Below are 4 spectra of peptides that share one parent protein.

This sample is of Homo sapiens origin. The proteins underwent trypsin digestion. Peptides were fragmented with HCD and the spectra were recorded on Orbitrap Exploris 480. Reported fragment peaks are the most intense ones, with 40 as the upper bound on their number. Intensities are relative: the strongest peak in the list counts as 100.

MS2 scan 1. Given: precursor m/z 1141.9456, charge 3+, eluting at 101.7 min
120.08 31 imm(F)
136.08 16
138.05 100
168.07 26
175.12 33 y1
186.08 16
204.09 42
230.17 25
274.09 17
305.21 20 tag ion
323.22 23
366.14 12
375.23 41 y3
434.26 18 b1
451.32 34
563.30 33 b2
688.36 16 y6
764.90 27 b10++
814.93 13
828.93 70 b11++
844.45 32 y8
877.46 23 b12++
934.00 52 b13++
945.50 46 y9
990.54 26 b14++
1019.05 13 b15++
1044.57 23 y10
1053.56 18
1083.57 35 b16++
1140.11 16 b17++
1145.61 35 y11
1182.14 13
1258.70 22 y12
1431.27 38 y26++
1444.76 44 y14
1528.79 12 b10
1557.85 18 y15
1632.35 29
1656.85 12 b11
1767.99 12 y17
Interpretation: [TMTpro]-EEPPRPEFLEQPLLGELTVTGVTPDSLR (near certain)

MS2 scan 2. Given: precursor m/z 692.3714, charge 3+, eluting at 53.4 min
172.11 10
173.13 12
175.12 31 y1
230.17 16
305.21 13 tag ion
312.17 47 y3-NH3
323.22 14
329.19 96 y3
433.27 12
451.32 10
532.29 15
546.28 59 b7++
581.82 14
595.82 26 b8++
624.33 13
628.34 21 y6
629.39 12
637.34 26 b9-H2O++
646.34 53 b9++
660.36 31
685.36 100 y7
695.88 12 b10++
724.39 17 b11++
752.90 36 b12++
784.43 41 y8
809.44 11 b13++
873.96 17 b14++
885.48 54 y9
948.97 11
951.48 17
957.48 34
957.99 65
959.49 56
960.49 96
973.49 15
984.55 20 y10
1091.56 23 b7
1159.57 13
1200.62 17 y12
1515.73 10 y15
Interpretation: [TMTpro]-VRGEESEVTVGGLEPGR (near certain)

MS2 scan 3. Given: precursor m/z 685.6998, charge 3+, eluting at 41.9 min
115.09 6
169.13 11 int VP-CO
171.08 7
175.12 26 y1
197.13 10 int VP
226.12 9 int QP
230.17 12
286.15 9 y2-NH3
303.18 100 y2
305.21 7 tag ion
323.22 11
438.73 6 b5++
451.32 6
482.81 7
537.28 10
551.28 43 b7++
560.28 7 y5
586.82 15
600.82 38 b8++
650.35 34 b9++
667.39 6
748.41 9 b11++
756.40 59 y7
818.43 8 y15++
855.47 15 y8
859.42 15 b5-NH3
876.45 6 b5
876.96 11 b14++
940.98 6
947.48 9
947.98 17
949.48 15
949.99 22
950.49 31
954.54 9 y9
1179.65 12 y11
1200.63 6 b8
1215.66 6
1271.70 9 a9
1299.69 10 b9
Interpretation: [TMTpro]-DRDGQPQVVPVAADQR (near certain)

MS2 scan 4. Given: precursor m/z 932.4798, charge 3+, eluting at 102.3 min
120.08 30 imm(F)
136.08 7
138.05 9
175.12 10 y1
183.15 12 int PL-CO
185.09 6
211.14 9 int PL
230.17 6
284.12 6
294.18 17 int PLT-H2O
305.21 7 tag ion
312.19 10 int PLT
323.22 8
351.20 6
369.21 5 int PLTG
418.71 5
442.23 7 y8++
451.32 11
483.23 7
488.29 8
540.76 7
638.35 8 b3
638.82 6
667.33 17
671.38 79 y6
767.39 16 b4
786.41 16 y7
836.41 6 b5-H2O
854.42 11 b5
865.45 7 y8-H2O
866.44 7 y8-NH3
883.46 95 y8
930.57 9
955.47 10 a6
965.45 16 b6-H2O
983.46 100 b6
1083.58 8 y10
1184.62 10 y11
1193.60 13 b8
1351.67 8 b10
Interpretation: [TMTpro]-GFEESEPLTGFLTTVPDGPTQLR (near certain)

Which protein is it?
Tenascin-X (TNXB, P22105).